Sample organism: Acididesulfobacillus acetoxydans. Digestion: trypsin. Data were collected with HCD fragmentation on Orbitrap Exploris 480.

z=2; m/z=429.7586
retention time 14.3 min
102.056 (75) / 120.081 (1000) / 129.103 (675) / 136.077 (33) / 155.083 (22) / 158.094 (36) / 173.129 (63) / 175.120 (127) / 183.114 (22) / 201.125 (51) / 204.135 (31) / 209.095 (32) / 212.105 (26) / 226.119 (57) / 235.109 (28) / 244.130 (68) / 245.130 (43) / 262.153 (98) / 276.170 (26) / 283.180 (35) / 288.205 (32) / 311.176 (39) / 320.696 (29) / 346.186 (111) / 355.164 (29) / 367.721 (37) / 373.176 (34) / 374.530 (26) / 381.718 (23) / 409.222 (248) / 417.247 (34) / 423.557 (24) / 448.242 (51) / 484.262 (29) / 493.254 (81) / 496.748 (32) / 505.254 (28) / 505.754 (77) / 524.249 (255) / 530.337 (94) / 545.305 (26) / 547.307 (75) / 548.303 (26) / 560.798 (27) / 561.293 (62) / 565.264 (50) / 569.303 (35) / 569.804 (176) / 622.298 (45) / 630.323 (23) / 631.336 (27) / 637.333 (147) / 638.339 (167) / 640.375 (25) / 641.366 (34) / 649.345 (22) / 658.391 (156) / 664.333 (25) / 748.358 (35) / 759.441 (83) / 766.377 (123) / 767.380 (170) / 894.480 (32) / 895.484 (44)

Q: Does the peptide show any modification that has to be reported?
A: The answer is no.

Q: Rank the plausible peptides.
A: VTQLELR
Chance of being right: 0.99

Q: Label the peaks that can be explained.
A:
y5 658.391
y1 175.120
y4 530.337
y6 759.441
immonium E 102.056
a2 173.129
b2 201.125
b3-H2O 311.176
y1-NH3 158.094
y5-NH3 641.366
y3 417.247
y2 288.205
y5-H2O^2+ 320.696
y5-H2O 640.375
b2-H2O 183.114
Probable co-eluting peptide: FKDKELDFSR [z=3] - y2 262.153, b2 276.170, y3 409.222, y4 524.249, y5 637.333, y6 766.377, y7 894.480